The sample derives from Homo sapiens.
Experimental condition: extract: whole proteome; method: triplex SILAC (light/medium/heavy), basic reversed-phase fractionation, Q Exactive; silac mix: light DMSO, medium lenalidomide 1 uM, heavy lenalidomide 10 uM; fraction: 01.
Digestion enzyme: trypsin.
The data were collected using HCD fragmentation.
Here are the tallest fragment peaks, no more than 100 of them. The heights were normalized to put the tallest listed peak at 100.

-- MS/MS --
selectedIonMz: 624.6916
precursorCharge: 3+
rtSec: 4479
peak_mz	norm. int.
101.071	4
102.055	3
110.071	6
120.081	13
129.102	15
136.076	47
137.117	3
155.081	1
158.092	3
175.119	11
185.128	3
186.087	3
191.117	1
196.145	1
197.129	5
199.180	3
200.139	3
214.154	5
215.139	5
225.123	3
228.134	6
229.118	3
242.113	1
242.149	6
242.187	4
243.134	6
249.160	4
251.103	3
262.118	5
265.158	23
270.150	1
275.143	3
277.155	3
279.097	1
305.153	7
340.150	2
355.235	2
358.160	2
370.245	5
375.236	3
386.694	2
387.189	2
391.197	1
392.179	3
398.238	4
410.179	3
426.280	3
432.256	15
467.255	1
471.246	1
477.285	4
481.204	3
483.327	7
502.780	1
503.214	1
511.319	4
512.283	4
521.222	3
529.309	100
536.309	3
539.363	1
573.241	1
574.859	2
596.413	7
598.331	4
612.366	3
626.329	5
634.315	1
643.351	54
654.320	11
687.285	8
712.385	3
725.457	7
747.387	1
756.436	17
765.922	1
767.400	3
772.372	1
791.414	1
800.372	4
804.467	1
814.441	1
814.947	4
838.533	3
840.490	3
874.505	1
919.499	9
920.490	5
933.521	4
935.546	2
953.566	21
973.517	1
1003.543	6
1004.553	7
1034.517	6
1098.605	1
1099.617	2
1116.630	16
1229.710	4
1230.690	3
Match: IKQLIELDYLNPGSIR [99%]
PTMs: none
Calculated monoisotopic mass: 1871.0516 Da
Precursor error: +0.7 ppm
Taxon: Homo sapiens
Annotated peaks: y1 at 175.119, y3 at 375.236, y4 at 432.256, y5 at 529.309, y5(2+) at 265.158, y6 at 643.351, y7 at 756.436, y8 at 919.499, y9 at 1034.517, b2 at 242.187, b3 at 370.245, b4 at 483.327, b5 at 596.413, b6 at 725.457, b7 at 838.533, b8 at 953.566, b8(2+) at 477.285, b9 at 1116.630, b10 at 1229.710, y1-NH3 at 158.092, y5-NH3 at 512.283, y6-NH3 at 626.329, int. PG at 155.081, int. LN-CO at 200.139, int. QL-CO at 214.154, int. IE-CO at 215.139, int. IE-H2O at 225.123, int. LN at 228.134, int. LD at 229.118, int. PGS at 242.113, int. QL at 242.149, int. IE at 243.134, int. YL-CO at 249.160, int. DY-CO at 251.103, int. YL at 277.155, int. DY at 279.097, int. ELD-H2O at 340.150, int. QLI at 355.235, int. ELD at 358.160, int. YLN at 391.197, int. LDY at 392.179, int. IELD at 471.246, int. ELDY at 521.222, Imm-Q at 101.071, Imm-E at 102.055, Imm-Y at 136.076